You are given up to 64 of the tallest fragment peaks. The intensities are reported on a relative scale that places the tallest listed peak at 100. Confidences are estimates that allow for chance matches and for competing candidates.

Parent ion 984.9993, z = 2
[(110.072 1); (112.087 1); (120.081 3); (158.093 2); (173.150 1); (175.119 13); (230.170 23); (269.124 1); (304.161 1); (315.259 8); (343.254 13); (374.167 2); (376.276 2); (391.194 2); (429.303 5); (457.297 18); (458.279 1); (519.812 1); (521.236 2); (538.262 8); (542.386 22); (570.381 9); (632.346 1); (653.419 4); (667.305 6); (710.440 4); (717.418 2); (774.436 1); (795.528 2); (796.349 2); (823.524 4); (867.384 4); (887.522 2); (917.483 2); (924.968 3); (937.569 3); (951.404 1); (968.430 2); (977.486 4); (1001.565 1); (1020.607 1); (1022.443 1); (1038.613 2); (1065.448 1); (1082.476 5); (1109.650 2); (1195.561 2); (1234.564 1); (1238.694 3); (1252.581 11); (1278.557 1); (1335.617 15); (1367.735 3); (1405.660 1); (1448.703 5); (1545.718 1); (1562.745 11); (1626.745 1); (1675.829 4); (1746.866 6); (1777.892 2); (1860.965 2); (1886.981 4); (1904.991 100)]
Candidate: [TMT6plex]-LNIM[Oxidation]GINTAEEFSER (confidence 0.99)
Molecular formula: C81[13C]4H138N21[15N]O29S | Theoretical neutral mass: 1967.9825 Da | Intensity explained: 62% | Bonds covered: 14 of 14 | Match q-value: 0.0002 | Protein match: HPr kinase/phosphorylase (hprK, P60700) | Residues: 282-296 | Neutral mass: 1967.984 Da
Labelled peaks:
[(110.072 1) ?; (112.087 1) R-NH3 immonium; (120.081 3) F immonium; (158.093 2) y1-NH3; (173.150 1) ?; (175.119 13) y1; (230.170 23) cleaved tag; (269.124 1) ?; (304.161 1) y2; (315.259 8) a1; (343.254 13) b1; (374.167 2) y3-NH3; (376.276 2) ?; (391.194 2) y3; (429.303 5) a2; (457.297 18) b2; (458.279 1) ?; (519.812 1) ?; (521.236 2) y4-NH3; (538.262 8) y4; (542.386 22) a3; (570.381 9) b3; (632.346 1) ?; (653.419 4) b4-CH4SO; (667.305 6) y5; (710.440 4) b5-CH4SO; (717.418 2) b4; (774.436 1) b5; (795.528 2) ?; (796.349 2) y6; (823.524 4) b6-CH4SO; (867.384 4) y7; (887.522 2) b6; (917.483 2) ?; (924.968 3) ?; (937.569 3) b7-CH4SO; (951.404 1) y8-NH3; (968.430 2) y8; (977.486 4) ?; (1001.565 1) b7; (1020.607 1) ?; (1022.443 1) ?; (1038.613 2) b8-CH4SO; (1065.448 1) y9-NH3; (1082.476 5) y9; (1109.650 2) b9-CH4SO; (1195.561 2) y10; (1234.564 1) y11-H2O; (1238.694 3) b10-CH4SO; (1252.581 11) y11; (1278.557 1) ?; (1335.617 15) y12-CH4SO; (1367.735 3) b11-CH4SO; (1405.660 1) ?; (1448.703 5) y13-CH4SO; (1545.718 1) ?; (1562.745 11) y14-CH4SO; (1626.745 1) y14; (1675.829 4) ?; (1746.866 6) ?; (1777.892 2) ?; (1860.965 2) ?; (1886.981 4) ?; (1904.991 100) ?]

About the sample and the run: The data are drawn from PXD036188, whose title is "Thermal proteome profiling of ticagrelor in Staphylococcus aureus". Organism(s): Staphylococcus aureus. Sample conditions: tmt mix: ticagrelor doses and temperatures (2D thermal proteome profiling). Proteolytic enzyme: trypsin. Spectra were acquired on Q Exactive.